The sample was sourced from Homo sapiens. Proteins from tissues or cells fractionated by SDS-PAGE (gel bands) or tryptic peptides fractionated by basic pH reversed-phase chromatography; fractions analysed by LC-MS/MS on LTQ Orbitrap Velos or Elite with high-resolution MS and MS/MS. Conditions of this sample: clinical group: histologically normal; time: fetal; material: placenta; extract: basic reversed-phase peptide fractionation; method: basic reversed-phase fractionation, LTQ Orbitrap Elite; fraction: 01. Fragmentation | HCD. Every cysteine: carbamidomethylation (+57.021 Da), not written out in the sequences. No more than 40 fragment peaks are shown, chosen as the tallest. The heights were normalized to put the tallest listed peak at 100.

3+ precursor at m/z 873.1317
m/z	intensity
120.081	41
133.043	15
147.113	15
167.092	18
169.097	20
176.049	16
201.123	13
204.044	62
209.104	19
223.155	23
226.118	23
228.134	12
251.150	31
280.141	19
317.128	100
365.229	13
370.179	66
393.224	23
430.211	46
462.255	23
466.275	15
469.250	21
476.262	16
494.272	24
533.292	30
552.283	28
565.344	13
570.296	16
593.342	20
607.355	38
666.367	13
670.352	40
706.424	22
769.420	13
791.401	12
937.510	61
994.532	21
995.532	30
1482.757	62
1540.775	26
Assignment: [Carbamyl]-CLLVTLAAHLPAEFTPAVHASLDK, probability 90%
Modified residues: carbamylation on the N-terminus | Monoisotopic mass: 2616.3734 Da | Error: -0.0 ppm | Intensity explained: 63% | Bond coverage: 11 of 23 | Species: Homo sapiens | Neutral mass: 2616.373 Da | Order taken from the database: V4-T5, L6-L10, P11-T15, P16-A17, S21-D23
Peak identities:
| m/z | ion |
|---|---|
| 147.113 | y1 |
| 462.255 | y4 |
| 533.292 | y5 |
| 670.352 | y6 |
| 769.420 | y7 |
| 937.510 | y9 |
| 1482.757 | y14 |
| 994.532 | y19 2+ |
| 204.044 | b1 |
| 317.128 | b2 |
| 430.211 | b3 |
| 176.049 | a1 |
| 169.097 | int(PA) |
| 201.123 | int(VT) |
| 209.104 | int(AH) |
| 223.155 | int(HL-CO) |
| 251.150 | int(HL) |
| 280.141 | int(AAH) |
| 393.224 | int(LAAH) |
| 476.262 | int(PAVHA) |
| 120.081 | F immonium |
| 133.043 | C(cam) immonium |